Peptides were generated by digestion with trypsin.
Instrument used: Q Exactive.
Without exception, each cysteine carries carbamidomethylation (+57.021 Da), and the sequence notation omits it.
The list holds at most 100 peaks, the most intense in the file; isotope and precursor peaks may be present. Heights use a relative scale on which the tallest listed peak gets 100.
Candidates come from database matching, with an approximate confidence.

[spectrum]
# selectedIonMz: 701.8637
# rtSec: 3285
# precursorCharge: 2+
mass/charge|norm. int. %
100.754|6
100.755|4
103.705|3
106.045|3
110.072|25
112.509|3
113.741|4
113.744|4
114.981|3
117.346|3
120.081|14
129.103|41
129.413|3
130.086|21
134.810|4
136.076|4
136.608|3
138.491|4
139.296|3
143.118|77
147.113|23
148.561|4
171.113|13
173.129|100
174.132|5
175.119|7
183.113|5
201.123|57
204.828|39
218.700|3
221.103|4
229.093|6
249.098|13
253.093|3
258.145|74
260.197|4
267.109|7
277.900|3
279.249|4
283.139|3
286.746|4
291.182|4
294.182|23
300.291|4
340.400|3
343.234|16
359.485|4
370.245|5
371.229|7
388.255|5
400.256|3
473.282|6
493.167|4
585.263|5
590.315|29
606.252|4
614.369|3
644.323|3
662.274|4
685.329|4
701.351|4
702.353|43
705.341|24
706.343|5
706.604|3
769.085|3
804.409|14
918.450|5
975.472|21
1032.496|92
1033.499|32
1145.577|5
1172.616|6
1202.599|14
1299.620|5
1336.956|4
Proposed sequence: SLGIGGNVDSDQLK
Est. probability: 0.99
Other contenders: nothing close
Mods: none
Chemical formula: C58H99N17O23
Share of listed intensity explained: 68%
Bonds covered: 11 of 13
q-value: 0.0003
Measured neutral mass: 1401.713 Da
Cleavage: one end was not made by the enzyme
Residues whose order the peaks leave open: S1-L2, S10-D11
Identified fragments: 147.113 y1; 260.197 y2; 388.255 y3; 590.315 y5; 705.341 y6; 804.409 y7; 918.450 y8; 975.472 y9; 1032.496 y10; 1145.577 y11; 1202.599 y12; 201.123 b2; 258.145 b3; 371.229 b4; 129.103 y1-18; 130.086 y1-17; 370.245 y3-18; 183.113 b2-18; 173.129 a2; 343.234 a4; 143.118 internal-LG-28; 171.113 internal-LG; 229.093 internal-GGN; 174.132 a2 M+1; 706.343 y6 M+1; 1033.499 y10 M+1